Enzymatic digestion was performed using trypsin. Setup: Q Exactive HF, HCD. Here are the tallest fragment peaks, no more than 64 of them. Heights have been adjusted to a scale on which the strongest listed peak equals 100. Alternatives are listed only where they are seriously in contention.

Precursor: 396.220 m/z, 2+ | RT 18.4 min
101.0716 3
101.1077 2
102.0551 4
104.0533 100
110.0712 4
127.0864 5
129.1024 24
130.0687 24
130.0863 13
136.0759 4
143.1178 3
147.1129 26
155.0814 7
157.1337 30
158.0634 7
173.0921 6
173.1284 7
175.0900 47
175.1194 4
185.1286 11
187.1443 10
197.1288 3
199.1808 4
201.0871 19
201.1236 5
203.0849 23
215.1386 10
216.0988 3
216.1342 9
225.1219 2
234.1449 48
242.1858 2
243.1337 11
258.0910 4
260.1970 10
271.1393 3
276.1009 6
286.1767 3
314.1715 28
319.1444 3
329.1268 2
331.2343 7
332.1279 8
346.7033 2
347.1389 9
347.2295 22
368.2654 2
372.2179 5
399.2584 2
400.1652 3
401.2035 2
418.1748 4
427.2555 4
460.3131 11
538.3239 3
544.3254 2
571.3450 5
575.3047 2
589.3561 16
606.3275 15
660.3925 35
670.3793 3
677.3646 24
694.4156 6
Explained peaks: 147.1129 = y1+, 234.1449 = y2+, 347.2295 = y3+, 460.3131 = y4+, 589.3561 = y5+, 660.3925 = y6+, 203.0849 = b2+, 332.1279 = b3+, 129.1024 = y1-H2O+, 130.0863 = y1-NH3+, 216.1342 = y2-H2O+, 571.3450 = y5-H2O+, 286.1767 = y5-H2O++, 175.0900 = a2+, 173.0921 = AE-CO internal, 173.1284 = IS-CO internal, 201.0871 = AE internal, 201.1236 = IS internal, 215.1386 = EI-CO internal, 225.1219 = EI-H2O internal, 243.1337 = EI internal, 314.1715 = AEI internal, 427.2555 = AEII internal, 101.1077 = imm K, 102.0551 = imm E, 104.0533 = imm M
Sequence: MAEIISK (99%)
Modified residues: none | Elemental formula: C34H62N8O11S | Calculated monoisotopic mass: 790.4259 Da | Bonds covered: 6 of 6 | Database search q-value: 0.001 | Order not fixed by the main ion series: none